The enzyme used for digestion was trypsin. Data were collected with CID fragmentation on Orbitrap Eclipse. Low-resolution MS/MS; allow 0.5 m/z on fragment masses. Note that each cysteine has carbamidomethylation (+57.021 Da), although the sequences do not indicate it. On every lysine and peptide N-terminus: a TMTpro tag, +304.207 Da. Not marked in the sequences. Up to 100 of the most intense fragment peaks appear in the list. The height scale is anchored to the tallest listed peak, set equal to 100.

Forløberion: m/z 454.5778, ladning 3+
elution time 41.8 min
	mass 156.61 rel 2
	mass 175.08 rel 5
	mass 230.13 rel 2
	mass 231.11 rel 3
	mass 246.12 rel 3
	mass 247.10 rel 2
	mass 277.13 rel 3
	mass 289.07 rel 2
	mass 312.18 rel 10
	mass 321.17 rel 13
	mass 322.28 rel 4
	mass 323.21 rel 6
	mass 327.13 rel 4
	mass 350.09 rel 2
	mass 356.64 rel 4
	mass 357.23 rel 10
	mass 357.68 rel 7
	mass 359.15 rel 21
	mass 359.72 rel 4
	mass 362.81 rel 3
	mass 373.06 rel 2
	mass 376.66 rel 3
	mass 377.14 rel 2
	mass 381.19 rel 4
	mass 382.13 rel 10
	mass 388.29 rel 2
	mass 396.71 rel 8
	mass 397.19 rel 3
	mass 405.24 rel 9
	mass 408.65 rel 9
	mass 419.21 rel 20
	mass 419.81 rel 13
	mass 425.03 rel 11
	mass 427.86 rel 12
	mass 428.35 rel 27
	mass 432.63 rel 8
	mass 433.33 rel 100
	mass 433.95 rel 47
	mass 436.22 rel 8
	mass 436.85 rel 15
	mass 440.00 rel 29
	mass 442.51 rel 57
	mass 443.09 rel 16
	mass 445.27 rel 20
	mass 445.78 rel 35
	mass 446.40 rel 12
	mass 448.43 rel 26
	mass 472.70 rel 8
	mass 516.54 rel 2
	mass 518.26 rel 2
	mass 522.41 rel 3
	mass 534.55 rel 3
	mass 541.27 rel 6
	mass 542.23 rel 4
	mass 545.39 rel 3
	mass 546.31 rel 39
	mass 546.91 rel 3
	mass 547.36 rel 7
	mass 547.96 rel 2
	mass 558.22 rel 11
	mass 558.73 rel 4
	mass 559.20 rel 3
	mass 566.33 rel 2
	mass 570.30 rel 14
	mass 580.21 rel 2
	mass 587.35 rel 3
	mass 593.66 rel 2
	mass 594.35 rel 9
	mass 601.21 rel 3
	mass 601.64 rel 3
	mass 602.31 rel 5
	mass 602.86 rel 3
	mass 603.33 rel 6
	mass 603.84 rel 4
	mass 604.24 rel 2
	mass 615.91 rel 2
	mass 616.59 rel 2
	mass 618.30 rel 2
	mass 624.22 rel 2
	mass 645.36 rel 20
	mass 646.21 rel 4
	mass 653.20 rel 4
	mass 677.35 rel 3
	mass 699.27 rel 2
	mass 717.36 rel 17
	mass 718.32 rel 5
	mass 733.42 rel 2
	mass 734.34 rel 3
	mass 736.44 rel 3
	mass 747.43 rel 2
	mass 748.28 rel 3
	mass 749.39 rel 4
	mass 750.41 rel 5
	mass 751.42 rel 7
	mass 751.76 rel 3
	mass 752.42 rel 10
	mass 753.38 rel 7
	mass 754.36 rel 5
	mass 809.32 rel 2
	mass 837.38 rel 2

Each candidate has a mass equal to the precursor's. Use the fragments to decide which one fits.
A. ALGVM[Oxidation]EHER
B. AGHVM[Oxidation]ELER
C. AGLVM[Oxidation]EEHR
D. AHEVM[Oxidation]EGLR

Answer: C (AGLVM[Oxidation]EEHR). Matching the b and y ions to the spectrum gives 10 for A, 8 for B, 12 for C and 4 for D.

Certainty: firm, 99%
Assigned peaks: b2 at 433.33, b3 at 546.31, y5^2 at 359.15, b4 at 645.36, y5 at 717.36, y4 at 570.30, y2 at 312.18, a2 at 405.24, b8^2 at 594.35, y6^2 at 408.65, b5^2 at 396.71, y1 at 175.08, y5 13C at 718.32, b4 13C at 646.21